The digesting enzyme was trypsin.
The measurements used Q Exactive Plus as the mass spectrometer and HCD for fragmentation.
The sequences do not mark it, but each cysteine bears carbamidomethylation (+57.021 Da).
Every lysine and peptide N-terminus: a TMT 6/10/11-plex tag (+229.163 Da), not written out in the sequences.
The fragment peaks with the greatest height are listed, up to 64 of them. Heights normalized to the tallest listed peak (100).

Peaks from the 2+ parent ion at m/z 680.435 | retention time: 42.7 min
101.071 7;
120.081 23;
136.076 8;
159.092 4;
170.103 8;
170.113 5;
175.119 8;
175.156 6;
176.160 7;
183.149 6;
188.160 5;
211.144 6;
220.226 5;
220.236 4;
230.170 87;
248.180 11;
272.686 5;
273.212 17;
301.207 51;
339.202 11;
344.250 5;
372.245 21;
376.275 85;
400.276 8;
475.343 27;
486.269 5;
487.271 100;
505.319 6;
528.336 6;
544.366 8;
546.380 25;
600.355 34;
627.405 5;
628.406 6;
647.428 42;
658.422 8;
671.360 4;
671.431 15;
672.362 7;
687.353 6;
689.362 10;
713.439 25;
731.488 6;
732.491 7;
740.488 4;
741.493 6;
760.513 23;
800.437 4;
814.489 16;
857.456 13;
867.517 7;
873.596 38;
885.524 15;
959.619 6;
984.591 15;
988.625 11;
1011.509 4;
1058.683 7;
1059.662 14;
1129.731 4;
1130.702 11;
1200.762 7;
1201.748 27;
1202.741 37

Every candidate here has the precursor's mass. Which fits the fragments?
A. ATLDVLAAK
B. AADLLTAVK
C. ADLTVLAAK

Final answer: B, AADLLTAVK.

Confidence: very high, 99%
Annotated peaks:
y1 +K: 376.275
y2 +V: 475.343
y3 +A: 546.380
y4 +T: 647.428
y5 +L: 760.513
y6 +L: 873.596
y7 +D: 988.625
y8 +A: 1059.662
b1 +A: 301.207
b2 +A: 372.245
b3 +D: 487.271
b4 +L: 600.355
b5 +L: 713.439
b6 +T: 814.489
b7 +A: 885.524
b8 +V: 984.591
b7-H2O: 867.517
a1: 273.212
a2: 344.250
precursor-H2O++: 671.431
tag ion: 230.170